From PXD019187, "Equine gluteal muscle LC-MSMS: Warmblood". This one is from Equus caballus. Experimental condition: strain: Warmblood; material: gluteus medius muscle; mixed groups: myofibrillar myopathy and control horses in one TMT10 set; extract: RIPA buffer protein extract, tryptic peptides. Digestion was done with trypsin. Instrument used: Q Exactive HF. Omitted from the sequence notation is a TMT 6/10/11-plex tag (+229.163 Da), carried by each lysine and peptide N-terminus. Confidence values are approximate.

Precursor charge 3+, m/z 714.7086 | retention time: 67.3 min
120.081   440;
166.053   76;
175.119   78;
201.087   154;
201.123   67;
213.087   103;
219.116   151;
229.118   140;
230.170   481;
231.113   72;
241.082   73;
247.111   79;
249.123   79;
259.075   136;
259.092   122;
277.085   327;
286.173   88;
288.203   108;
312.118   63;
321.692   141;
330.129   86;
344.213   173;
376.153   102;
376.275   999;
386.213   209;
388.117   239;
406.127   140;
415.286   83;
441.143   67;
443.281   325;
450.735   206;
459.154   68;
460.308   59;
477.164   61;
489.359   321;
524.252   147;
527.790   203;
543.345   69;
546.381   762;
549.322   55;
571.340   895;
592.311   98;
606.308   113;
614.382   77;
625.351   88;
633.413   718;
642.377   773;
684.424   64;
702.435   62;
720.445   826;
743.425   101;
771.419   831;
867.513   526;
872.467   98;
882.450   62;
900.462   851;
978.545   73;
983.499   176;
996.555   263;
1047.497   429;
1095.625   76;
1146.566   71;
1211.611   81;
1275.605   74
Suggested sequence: NVQAEEM(+15.99)VEFSSGLK
Assignment confidence: very strong
Mods: oxidation on M7 | Share of listed intensity explained: 86% | Cleavages seen: 14 of 14 | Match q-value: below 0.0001 | Source protein: ATP synthase subunit alpha (ATP5F1A, F6XUJ2) | Observed mass: 2141.104 Da
Fragment matches:
mz,ion
120.081,imm(F)
201.087,int. AE
201.123,int. VE-CO
219.116,int. M(+15.99)V-CO
229.118,int. VE
230.170,whole tag
241.082,int. EE-H2O
247.111,int. M(+15.99)V
259.075,int. EM(+15.99)-H2O
259.092,int. EE
277.085,int. EM(+15.99)
312.118,int. AEE-H2O
330.129,int. AEE
344.213,b1+
376.153,int. EM(+15.99)V
376.275,y1+
388.117,int. EEM(+15.99)-H2O
406.127,int. EEM(+15.99)
415.286,a2+
443.281,b2+
477.164,int. AEEM(+15.99)
489.359,y2+
543.345,a3+
546.381,y3+
571.340,b3+
614.382,a4+
625.351,b4-NH3+
633.413,y4+
642.377,b4+
702.435,y5-H2O+
720.445,y5+
743.425,a5+
771.419,b5+
867.513,y6+
872.467,a6+
882.450,b6-H2O+
900.462,b6+
978.545,y7-H2O+
983.499,b7-CH4SO+
996.555,y7+
1047.497,b7+
1095.625,y8+
1146.566,b8+
1211.611,b9-CH4SO+
1275.605,b9+